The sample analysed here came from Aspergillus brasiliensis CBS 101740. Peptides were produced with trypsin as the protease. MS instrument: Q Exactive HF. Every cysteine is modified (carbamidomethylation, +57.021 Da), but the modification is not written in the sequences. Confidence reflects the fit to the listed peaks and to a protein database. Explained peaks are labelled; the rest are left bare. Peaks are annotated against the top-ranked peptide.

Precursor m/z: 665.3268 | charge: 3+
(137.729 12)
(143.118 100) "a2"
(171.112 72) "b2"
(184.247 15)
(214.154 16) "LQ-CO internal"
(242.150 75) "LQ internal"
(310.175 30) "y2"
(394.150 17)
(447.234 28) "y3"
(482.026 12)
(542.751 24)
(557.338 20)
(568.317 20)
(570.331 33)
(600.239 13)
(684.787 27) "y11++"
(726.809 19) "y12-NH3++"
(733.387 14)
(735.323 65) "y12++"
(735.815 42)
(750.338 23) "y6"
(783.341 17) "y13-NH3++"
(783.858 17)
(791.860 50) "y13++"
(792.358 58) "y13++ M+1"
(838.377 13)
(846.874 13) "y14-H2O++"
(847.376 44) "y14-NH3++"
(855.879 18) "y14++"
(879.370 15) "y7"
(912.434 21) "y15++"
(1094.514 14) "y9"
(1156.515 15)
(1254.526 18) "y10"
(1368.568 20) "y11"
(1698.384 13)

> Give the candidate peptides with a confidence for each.
AVLQLTNCSKETSDHYK
Reliability: 99%

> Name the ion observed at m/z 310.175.
Ion: y2. m/z: 310.175. Corresponds to the last 2 residues (YK), charge 1+.

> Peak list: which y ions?
y2, y3, y6, y7, y9, y10, y11, y12, y13, y14 and y15.

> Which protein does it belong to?
Plasma membrane ATPase (ASPBRDRAFT_131155, A0A1L9UCL1), residues 557 to 573.

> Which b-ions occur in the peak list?
b2.